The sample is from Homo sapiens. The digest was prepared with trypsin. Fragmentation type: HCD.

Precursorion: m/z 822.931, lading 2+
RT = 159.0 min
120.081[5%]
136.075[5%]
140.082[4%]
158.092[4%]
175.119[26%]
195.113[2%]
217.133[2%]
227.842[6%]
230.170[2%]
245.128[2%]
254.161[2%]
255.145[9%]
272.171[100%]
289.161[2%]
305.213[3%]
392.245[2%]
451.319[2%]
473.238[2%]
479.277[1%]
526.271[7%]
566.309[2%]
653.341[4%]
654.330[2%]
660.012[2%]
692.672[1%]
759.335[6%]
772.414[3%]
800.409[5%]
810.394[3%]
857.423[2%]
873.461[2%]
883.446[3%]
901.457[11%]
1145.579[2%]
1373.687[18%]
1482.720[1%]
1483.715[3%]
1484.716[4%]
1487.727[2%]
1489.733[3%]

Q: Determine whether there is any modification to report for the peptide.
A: Yes. The peptide carries the following: a TMTpro tag on the N-terminus.

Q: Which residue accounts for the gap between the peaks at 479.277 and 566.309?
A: The observed gap, 87.032, agrees with the residue mass of serine (S), 87.032.

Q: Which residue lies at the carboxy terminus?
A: Arginine, i.e. R.

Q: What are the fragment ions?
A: 175.12 = y1, 272.17 = y2, 392.25 = b1, 479.28 = b2, 566.31 = b3, 653.34 = b4, 800.41 = b5, 901.46 = b6, 1145.58 = b8, 1373.69 = b10, 158.09 = y1-17, 254.16 = y2-18, 255.15 = y2-17, 883.45 = b6-18, 772.41 = a5, 873.46 = a6, 217.13 = internal-PF-28, 245.13 = internal-PF, 473.24 = internal-PFID, 120.08 = imm(F), 305.21 = tag ion

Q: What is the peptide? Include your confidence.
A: (tmtpro)-SSSSFTPFIDPR (99%)